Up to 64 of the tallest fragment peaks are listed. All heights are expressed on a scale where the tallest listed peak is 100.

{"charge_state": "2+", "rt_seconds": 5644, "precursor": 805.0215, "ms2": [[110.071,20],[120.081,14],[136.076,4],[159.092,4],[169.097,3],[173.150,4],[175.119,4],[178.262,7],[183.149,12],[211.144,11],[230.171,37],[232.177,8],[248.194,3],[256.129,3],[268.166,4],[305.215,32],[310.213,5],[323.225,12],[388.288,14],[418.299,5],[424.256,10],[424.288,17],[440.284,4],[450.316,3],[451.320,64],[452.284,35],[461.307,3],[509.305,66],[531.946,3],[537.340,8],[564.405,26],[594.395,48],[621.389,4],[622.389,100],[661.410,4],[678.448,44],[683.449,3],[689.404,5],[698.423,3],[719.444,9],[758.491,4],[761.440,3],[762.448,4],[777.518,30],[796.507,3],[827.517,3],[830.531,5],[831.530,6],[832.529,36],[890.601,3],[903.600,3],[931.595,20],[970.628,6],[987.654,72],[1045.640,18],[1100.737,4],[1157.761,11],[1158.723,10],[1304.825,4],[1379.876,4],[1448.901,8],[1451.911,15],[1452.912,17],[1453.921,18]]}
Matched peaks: 622.39: b3, 987.65: y6, 509.31: b2, 451.32: y1, 594.40: a3, 678.45: y3, 832.53: b5, 452.28: b1, 305.22: cleaved tag, 777.52: y4, 564.41: y2, 931.60: b6, 1045.64: b7, 424.29: a1, 120.08: Imm-F, 183.15: int. LP-CO, 1157.76: y8, 211.14: int. LP, 1158.72: b8, 424.26: int. PIVN, 719.44: b4, 537.34: int. PIVNL, 970.63: y6-NH3, 310.21: int. PIV, 1100.74: y7, 268.17: int. GLP, 796.51: precursor-NH3 2+, 890.60: y5, 903.60: a6
Assignment: (tmtpro)-FGLPIVNLK(tmtpro)
Confidence: 99%
Modifications: a TMTpro tag on the N-terminus and a TMTpro tag on K9; Formula: C65[13C]14H131N13[15N]4O17; Calculated mass: 1608.0260 Da; Error: +1.5 ppm; Share of listed intensity explained: 74%; Backbone bonds with an ion: 8 of 8; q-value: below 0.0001; Protein: Collagen alpha-1(XV) chain (Col15a1, O35206); Protein positions: 1250-1258; Taxon: Mus musculus

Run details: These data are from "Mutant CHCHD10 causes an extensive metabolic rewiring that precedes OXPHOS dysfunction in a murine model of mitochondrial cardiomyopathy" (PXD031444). The sample was taken from Mus musculus. Sample conditions: material: heart. The protease used was trypsin. Recorded with HCD fragmentation (instrument: Orbitrap Fusion Lumos).